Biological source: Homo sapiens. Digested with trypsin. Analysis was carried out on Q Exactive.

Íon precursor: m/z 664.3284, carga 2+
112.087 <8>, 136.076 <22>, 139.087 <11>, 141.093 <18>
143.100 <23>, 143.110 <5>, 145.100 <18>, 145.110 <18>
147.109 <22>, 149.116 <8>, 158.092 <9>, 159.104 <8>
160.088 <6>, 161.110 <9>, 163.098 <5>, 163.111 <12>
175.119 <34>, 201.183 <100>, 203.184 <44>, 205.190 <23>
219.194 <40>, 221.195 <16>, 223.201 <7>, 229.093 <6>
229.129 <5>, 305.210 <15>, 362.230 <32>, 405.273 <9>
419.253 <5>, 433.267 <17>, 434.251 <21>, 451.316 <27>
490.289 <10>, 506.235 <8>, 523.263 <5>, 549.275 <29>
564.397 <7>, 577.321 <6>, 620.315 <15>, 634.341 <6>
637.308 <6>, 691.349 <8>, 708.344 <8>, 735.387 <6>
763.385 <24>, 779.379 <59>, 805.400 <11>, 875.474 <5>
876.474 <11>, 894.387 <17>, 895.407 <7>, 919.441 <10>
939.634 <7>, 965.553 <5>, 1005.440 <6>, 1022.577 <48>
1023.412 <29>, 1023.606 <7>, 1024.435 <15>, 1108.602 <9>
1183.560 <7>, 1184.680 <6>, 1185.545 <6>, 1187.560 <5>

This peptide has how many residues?
9 residues in total.

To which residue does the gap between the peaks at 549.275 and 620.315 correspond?
For a gap of 71.040, the match is alanine (A), with residue mass 71.037.

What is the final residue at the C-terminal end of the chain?
Arginine (R).

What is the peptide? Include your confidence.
{"[iTRAQ8plex]-EDAANNYAR": "secure, 99%"}

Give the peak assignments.
112.09 = imm(R-NH3) | 136.08 = imm(Y) | 158.09 = y1-NH3 | 175.12 = y1 | 229.13 = y2-NH3 | 305.21 = cleaved tag | 434.25 = b1 | 506.24 = y4-NH3 | 523.26 = y4 | 549.28 = b2 | 620.32 = b3 | 637.31 = y5 | 691.35 = b4 | 708.34 = y6 | 779.38 = y7 | 805.40 = b5 | 919.44 = b6
Probable second peptide in the scan: [iTRAQ8plex]-GAGSGELK[iTRAQ8plex] (2+, m/z 663.89): 433.27 = b2 | 451.32 = y1 | 490.29 = b3 | 577.32 = b4 | 634.34 = b5 | 763.39 = b6 | 876.47 = b7 | 965.55 = y7